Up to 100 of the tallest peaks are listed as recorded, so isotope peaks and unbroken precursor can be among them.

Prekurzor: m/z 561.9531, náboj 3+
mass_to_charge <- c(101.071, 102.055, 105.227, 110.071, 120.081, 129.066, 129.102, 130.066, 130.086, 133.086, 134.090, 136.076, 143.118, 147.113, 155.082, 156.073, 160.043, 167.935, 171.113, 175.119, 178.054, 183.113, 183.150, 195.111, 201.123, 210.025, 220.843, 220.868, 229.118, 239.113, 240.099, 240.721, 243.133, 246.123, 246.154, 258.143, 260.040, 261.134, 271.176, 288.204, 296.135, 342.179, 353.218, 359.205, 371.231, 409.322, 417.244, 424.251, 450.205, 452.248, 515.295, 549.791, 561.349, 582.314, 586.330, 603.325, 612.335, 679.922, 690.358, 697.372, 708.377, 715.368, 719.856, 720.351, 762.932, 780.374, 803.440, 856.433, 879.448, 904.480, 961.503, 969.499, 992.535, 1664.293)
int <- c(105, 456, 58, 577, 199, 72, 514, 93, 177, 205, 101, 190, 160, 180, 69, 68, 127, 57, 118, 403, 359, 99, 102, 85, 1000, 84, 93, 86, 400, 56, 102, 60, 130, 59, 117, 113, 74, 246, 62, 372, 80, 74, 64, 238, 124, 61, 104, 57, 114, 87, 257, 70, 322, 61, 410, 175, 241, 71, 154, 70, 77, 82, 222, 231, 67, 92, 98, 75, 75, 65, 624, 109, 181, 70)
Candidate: VEQAGTHGTLSWELR [99%]
Modifications: none
Formula: C73H114N22O24
Theoretical neutral mass: 1682.8376 Da
Bonds covered: 10 of 14
Ion assignments:
| m/z | ion |
|---|---|
| 101.071 | Q immonium |
| 102.055 | E immonium |
| 110.071 | H immonium |
| 175.119 | y1 |
| 201.123 | a2 |
| 229.118 | b2 |
| 271.176 | y2-NH3 |
| 288.204 | y2 |
| 296.135 | int GTH |
| 417.244 | y3 |
| 549.791 | y9++ |
| 603.325 | y4 |
| 690.358 | y5 |
| 719.856 | y13-NH3++ |
| 780.374 | b8 |
| 803.440 | y6 |
| 904.480 | y7 |
| 961.503 | y8 |

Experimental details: The peptides result from digestion with trypsin. Instrument | Orbitrap Fusion. Fragment m/z values are singly charged equivalents where a charge could be assigned, and as recorded otherwise.